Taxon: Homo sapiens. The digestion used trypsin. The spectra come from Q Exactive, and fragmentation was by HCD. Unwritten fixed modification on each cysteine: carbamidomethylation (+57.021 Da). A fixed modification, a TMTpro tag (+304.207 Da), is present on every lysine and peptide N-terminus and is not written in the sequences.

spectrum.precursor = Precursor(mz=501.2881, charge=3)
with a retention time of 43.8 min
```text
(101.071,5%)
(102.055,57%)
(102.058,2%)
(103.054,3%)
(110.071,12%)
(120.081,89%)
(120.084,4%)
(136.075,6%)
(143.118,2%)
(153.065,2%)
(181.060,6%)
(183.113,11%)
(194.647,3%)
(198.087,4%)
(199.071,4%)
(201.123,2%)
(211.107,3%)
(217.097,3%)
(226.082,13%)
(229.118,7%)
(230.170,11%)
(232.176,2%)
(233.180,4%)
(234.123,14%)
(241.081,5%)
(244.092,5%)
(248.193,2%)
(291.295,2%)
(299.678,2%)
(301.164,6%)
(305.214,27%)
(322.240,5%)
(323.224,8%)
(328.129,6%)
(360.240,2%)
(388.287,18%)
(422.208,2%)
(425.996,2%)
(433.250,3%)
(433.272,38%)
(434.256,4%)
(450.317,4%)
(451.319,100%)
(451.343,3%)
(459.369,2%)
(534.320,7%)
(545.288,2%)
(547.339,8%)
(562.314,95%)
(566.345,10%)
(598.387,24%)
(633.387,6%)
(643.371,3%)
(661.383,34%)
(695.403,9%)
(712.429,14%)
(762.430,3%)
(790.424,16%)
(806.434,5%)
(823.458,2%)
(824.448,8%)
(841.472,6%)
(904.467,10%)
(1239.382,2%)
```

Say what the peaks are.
[(101.071, "imm(Q)"), (102.055, "imm(E)"), (120.081, "imm(F)"), (201.123, "EV-CO internal"), (211.107, "EV-H2O internal"), (226.082, "EN-H2O internal"), (229.118, "EV internal"), (244.092, "EN internal"), (305.214, "tag ion"), (433.272, "b1"), (451.319, "y1"), (534.320, "a2"), (545.288, "b2-NH3"), (562.314, "b2"), (598.387, "y2"), (633.387, "a3"), (643.371, "b3-H2O"), (661.383, "b3"), (695.403, "y3-NH3"), (712.429, "y3"), (762.430, "a4"), (790.424, "b4"), (823.458, "y4-H2O"), (824.448, "y4-NH3"), (841.472, "y4"), (904.467, "b5")]

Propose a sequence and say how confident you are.
QEVENFK - 0.99

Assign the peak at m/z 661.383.
m/z: 661.383 | Ion: b3 | Description: the first 3 residues (QEV), charge 1+

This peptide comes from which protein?
La-related protein 1B (LARP1B, Q659C4), residues 509 to 515 (not unique: other genes encoding it, 1).

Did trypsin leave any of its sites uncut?
The peptide contains none.